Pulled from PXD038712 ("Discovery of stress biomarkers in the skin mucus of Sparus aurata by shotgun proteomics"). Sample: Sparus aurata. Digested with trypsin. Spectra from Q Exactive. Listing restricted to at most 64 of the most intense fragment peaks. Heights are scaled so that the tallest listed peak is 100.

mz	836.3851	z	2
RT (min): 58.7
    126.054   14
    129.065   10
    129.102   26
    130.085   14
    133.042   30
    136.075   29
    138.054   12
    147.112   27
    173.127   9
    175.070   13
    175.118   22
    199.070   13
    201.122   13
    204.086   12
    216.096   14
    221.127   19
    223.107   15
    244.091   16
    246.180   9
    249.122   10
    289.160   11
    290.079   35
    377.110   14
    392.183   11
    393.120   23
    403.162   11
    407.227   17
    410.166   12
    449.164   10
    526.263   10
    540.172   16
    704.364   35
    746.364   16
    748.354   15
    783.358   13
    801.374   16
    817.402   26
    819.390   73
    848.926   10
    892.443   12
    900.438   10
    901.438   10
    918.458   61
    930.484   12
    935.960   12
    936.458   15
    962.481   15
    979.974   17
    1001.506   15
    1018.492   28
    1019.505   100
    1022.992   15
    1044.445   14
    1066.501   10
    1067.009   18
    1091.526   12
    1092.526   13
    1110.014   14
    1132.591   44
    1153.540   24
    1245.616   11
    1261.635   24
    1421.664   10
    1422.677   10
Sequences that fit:
1. YSC[+57.0215]ELTVDTNTVNR (99%)
Formula: C68H110N20O27S; Theoretical neutral mass: 1670.7570 Da; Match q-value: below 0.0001; Measured neutral mass: 1670.756 Da; Order taken from the database: Y1-S2, T9-V12
Labelled peaks: 133.042 -> imm(C(cam)), 136.075 -> imm(Y), 173.127 -> int. TV-28, 175.118 -> y1, 201.122 -> int. TV, 216.096 -> int. TN, 223.107 -> a2, 289.160 -> y2, 290.079 -> int. C[+57.0215]E, 377.110 -> int. SC[+57.0215]E, 393.120 -> b3-18, 403.162 -> int. C[+57.0215]EL, 540.172 -> b4, 704.364 -> y6, 801.374 -> y7-18, 819.390 -> y7, 901.438 -> y8-17, 918.458 -> y8, 1019.505 -> y9, 1132.591 -> y10, 1261.635 -> y11, 1421.664 -> y12, 1422.677 -> y12 isotope